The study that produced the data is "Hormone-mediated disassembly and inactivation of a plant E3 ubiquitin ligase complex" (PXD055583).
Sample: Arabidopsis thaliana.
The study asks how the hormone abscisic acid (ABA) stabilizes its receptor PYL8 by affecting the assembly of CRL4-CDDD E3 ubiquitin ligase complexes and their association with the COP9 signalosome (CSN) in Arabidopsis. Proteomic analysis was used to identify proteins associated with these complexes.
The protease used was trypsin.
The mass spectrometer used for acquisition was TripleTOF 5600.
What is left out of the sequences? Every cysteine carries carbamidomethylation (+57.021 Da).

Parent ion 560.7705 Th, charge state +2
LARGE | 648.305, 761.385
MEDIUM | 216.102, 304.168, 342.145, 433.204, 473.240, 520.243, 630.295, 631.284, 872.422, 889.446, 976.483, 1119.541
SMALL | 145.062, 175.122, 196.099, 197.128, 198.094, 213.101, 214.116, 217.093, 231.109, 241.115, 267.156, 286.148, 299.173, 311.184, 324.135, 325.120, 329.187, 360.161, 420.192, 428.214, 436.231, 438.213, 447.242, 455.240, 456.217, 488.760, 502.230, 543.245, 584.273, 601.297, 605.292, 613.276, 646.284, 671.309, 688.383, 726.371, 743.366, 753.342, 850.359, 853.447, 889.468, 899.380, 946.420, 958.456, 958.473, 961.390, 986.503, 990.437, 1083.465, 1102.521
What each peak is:
b2	145.062
y1	175.122
SQ internal	216.102
y2-H2O	286.148
y2	304.168
SQI internal	329.187
b4-H2O	342.145
b4	360.161
y3	433.204
b5-NH3	456.217
b5	473.240
y4-H2O	502.230
y4	520.243
b6-NH3	584.273
b6	601.297
y5-H2O	630.295
y5-NH3	631.284
y5	648.305
b7-NH3	671.309
y6-H2O	743.366
y6	761.385
y7-NH3	872.422
y7	889.446
b9	946.420
y8-H2O	958.456
y8	976.483
Shortlist:
* GSSQIQSEER, 0.99
PTMs: none
Elemental formula: C43H73N15O20
Error: +9.6 ppm
Matched intensity: 69%
Order taken from the database: G1-S2